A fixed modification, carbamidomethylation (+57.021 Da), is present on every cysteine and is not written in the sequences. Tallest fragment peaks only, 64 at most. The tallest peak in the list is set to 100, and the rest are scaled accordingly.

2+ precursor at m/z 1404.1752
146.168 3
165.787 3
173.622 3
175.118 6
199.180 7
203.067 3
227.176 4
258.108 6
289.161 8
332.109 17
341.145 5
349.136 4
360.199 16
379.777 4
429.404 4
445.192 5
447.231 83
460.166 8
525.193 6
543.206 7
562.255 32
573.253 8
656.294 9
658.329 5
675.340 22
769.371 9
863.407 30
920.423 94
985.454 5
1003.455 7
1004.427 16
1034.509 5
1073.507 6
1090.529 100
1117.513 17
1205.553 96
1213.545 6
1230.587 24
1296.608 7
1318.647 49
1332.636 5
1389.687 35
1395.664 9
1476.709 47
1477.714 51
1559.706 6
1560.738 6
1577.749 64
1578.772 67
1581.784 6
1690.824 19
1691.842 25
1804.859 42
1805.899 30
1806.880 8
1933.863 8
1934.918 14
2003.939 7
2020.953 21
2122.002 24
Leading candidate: LISDEQTSENLTSAIDGLGGMLDSANR
ID confidence: near certain
Also possible: none
Mass error: +2.4 ppm; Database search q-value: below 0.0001; Protein match: ABC-type organic solvent transporter, solute-binding periplasmic protein (Bd3120, Q6MIN3); Taxon: Bdellovibrio bacteriovorus; Stretches of unproven order: S3-Q6, S8-E9, G17-L18, G20-M21
Annotated peaks: 175.118 (y1+), 199.180 (a2+), 203.067 (int. SD), 227.176 (b2+), 258.108 (int. EQ), 289.161 (y2+), 332.109 (int. SDE), 360.199 (y3+), 445.192 (int. ISDE), 447.231 (y4+), 460.166 (int. SDEQ), 562.255 (y5+), 675.340 (y6+), 769.371 (b7-H2O+), 863.407 (y8+), 920.423 (y9+), 985.454 (b9-H2O+), 1003.455 (b9+), 1073.507 (y11-NH3+), 1090.529 (y11+), 1205.553 (y12+), 1213.545 (b11-NH3+), 1230.587 (b11+), 1318.647 (y13+), 1389.687 (y14+), 1395.664 (p-NH3++), 1476.709 (y15+), 1477.714 (y15+ isotope), 1560.738 (y16-NH3+), 1577.749 (y16+), 1690.824 (y17+), 2003.939 (y20-NH3+), 2020.953 (y20+), 2122.002 (y21+)

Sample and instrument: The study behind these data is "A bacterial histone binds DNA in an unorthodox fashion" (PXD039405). Conditions of this sample: organism: Bdellovibrio bacteriovorus; material: cells; extract: whole cell extract; method: Q Exactive, HCD, 120 min gradient. Peptides were generated by digestion with trypsin. The spectra were recorded with HCD fragmentation.